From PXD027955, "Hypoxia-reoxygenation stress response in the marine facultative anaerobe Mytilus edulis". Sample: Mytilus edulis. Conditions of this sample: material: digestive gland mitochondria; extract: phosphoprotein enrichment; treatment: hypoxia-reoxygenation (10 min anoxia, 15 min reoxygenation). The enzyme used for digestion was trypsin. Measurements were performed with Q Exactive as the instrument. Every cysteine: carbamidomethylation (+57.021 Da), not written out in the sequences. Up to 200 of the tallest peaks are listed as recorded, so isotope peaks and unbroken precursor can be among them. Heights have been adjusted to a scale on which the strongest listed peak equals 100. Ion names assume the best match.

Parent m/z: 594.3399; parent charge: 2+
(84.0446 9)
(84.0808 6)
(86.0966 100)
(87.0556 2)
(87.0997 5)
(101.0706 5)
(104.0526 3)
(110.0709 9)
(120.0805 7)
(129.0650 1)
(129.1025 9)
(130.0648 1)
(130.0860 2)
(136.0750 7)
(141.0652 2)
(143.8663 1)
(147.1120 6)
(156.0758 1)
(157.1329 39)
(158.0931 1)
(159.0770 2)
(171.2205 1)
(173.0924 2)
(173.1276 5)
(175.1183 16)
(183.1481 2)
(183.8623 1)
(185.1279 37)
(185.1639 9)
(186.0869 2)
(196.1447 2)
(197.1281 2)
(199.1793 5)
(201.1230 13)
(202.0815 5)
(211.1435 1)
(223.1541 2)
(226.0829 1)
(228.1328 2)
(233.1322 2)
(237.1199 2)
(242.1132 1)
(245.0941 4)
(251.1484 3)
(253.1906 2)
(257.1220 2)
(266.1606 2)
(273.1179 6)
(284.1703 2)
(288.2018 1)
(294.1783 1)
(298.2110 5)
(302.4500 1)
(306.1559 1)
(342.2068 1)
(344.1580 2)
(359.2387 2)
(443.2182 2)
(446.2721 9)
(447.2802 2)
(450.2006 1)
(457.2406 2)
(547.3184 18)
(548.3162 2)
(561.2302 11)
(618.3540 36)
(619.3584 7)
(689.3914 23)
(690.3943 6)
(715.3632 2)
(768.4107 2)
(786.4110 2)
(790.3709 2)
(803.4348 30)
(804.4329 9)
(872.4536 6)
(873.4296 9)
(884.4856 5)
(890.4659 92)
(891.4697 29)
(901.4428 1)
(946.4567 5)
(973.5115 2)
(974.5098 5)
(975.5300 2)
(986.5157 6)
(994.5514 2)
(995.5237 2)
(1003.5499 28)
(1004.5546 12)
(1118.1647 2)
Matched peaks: 175.1183 [y1 +R]; 288.2018 [y2 +L]; 359.2387 [y3 +A]; 446.2721 [y4 +S]; 547.3184 [y5 +T]; 618.3540 [y6 +A]; 689.3914 [y7 +A]; 803.4348 [y8 +N]; 890.4659 [y9 +S]; 1003.5499 [y10 +I]; 185.1279 [b2 +AL]; 298.2110 [b3 +I]; 158.0931 [y1-NH3]; 786.4110 [y8-NH3]; 872.4536 [y9-H2O]; 986.5157 [y10-NH3]; 157.1329 [a2]; 141.0652 [internal SA-H2O]; 159.0770 [internal SA]; 173.0924 [internal AT]; 173.1276 [internal IS-CO]; 186.0869 [internal NA]; 201.1230 [internal IS]; 202.0815 [internal SN]; 257.1220 [internal NAA]; 273.1179 [internal SNA]; 344.1580 [internal SNAA]; 86.0966 [imm(L/I)]; 87.0556 [imm(N)]; 87.0997 [imm(L/I) 13C]; 619.3584 [y6 13C]; 690.3943 [y7 13C]; 804.4329 [y8 13C]; 891.4697 [y9 13C]; 1004.5546 [y10 13C]
Candidate: ALISNAATSALR
Chance of being right: 99%
Other possibilities: n/a
PTMs: none | Formula: C50H90N16O17 | Precursor mass error: -1.5 ppm | Protein: TMEM33 (MEDL_62230, A0A8S3UWX8) | Organism: Mytilus edulis | Order taken from the database: A1-L2